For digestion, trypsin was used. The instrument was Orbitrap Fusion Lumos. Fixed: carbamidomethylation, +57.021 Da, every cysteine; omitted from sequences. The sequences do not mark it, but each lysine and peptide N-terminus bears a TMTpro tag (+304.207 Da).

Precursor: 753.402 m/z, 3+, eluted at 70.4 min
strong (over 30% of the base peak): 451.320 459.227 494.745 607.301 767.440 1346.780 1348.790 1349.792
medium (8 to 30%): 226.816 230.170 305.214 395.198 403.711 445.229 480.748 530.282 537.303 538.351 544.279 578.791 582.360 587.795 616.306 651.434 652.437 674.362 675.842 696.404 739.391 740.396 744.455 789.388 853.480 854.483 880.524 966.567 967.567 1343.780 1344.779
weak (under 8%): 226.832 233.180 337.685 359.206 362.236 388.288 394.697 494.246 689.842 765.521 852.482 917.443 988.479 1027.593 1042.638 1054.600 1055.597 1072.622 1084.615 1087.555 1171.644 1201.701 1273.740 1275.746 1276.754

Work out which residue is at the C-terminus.
Lysine, symbol K.

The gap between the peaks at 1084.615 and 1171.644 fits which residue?
Observed 87.029, residue mass 87.032, matched to serine (S).

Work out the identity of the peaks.
* 494.745 = b6++
* 459.227 = b5++
* 451.320 = y1
* 767.440 = y4
* 607.301 = b9-H2O++
* 395.198 = b4++
* 544.279 = b7++
* 616.306 = b9++
* 696.404 = y3
* 582.360 = y2
* 578.791 = b8-H2O++
* 789.388 = b4
* 587.795 = b8++
* 305.214 = cleaved tag
* 880.524 = y5
* 537.303 = b2
* 674.362 = b3
* 689.842 = b10++
* 1171.644 = y8
* 988.479 = b6
* 1084.615 = y7
* 337.685 = b3++
* 1087.555 = b7
* 917.443 = b5
* 1027.593 = y6

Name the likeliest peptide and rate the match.
TMHDQAVSGFIANMK (0.99)

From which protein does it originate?
Uncharacterized protein (Bd0401, Q6MQQ9), residues 552 to 566.

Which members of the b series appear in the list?
b2, b3, b4, b5, b6, b7, b8, b9 and b10.